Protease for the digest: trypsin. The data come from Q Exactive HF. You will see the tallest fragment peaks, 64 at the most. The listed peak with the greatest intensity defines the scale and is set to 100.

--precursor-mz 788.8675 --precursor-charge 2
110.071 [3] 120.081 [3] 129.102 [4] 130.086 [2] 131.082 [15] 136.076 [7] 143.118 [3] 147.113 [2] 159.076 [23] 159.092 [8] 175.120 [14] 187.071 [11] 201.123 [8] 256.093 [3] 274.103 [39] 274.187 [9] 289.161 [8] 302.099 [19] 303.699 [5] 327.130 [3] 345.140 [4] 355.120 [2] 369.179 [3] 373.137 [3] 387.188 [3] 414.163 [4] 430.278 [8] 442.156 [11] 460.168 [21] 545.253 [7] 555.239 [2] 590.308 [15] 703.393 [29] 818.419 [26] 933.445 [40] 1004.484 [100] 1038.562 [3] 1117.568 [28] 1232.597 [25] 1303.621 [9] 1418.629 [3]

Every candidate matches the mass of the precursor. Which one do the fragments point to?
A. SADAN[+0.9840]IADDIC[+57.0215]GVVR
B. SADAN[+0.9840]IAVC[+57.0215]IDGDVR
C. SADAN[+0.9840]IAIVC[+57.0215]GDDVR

Best fit: A
Matches (b and y ions) = 15 for A, 11 for B and 11 for C.

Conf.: 99%
Ions assigned:
y1: 175.120
y2: 274.187
y4: 430.278
y5: 590.308
y6: 703.393
y7: 818.419
y8: 933.445
y9: 1004.484
y10: 1117.568
y11: 1232.597
y12: 1303.621
b2: 159.076
b3: 274.103
b4: 345.140
b5: 460.168
b3-18: 256.093
b4-18: 327.130
b5-18: 442.156
b6-18: 555.239
a2: 131.082
int(AD): 187.071
int(DAN[+0.9840]): 302.099
int(ADAN[+0.9840]): 373.137